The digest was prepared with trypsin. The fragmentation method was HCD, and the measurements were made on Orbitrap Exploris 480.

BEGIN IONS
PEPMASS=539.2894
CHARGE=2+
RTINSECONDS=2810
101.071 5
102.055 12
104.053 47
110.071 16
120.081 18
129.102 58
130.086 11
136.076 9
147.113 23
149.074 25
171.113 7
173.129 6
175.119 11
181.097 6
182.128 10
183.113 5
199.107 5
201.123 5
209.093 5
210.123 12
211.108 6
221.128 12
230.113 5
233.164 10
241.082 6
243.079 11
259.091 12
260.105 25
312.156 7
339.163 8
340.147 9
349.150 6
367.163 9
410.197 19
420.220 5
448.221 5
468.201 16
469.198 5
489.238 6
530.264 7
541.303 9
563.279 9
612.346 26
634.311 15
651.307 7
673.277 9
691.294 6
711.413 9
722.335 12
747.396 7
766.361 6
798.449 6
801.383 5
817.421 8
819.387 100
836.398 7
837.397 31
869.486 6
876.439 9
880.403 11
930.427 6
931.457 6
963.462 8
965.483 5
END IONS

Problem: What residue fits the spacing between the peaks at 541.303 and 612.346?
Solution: Delta = 71.043; match: alanine (A) (residue mass 71.037).

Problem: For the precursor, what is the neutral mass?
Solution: 1076.564 Da = 2 × (m/z − 1.00728).

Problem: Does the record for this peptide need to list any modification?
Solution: Affirmative: cyclisation to pyroglutamate on the N-terminus.

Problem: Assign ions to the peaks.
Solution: 101.071 immonium Q | 110.071 immonium H | 129.102 y1-H2O | 130.086 y1-NH3 | 147.113 y1 | 181.097 a2 | 209.093 b2 | 349.150 b4-H2O | 367.163 b4 | 448.221 b5-H2O | 541.303 y5 | 612.346 y6 | 711.413 y7 | 798.449 y8 | 869.486 y9 | 931.457 b10

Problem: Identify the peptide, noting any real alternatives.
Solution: [-17.0265]-QPASVASHAVK 0.99

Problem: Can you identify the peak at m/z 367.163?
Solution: The ion b4 accounts for m/z 367.163: the first 4 residues (QPAS), charge 1+.

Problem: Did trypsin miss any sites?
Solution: Missed cleavages: none.

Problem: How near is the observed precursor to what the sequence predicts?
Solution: With a calculated m/z of 539.2880, the error comes to +2.6 ppm.

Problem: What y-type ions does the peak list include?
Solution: y1, y5, y6, y7, y8 and y9.